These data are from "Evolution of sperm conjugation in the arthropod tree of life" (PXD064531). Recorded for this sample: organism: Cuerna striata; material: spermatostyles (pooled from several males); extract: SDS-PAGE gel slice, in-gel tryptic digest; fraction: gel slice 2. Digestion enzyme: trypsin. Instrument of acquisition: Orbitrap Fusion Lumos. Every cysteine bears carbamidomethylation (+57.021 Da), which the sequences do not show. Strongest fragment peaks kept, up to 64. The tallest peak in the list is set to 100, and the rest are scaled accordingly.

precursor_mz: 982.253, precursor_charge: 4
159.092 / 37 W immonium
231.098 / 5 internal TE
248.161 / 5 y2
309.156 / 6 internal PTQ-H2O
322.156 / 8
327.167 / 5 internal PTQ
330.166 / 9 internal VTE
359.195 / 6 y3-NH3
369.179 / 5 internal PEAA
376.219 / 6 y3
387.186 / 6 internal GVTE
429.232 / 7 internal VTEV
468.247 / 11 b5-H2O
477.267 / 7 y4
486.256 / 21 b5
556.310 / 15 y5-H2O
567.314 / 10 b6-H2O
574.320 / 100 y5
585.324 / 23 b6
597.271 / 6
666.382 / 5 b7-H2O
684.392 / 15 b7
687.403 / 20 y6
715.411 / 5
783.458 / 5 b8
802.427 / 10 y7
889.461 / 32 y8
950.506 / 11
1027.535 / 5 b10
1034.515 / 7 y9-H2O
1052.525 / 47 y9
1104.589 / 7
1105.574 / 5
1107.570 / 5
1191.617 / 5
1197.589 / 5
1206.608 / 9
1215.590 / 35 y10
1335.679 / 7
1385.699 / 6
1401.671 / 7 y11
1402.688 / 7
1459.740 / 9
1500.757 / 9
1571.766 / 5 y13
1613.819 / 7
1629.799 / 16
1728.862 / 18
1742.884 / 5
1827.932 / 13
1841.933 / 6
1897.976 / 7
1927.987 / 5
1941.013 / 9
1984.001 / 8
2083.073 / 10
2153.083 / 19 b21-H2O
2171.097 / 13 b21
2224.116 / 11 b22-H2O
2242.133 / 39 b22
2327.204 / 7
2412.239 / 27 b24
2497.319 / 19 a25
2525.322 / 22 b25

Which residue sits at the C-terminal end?
The residue is lysine (K).

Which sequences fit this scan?
VGVTEVVVEDFKRPEAAAEGSALGLWYYSDIPTQTK - confident

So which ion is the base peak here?
m/z 574.320, ion y5, the last 5 residues (PTQTK), charge 1+.

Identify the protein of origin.
Cytosol aminopeptidase (g.17945, A0A1B6F8W9, Cuerna arida), residues 180 to 215 (other genes whose proteins hold it: 1).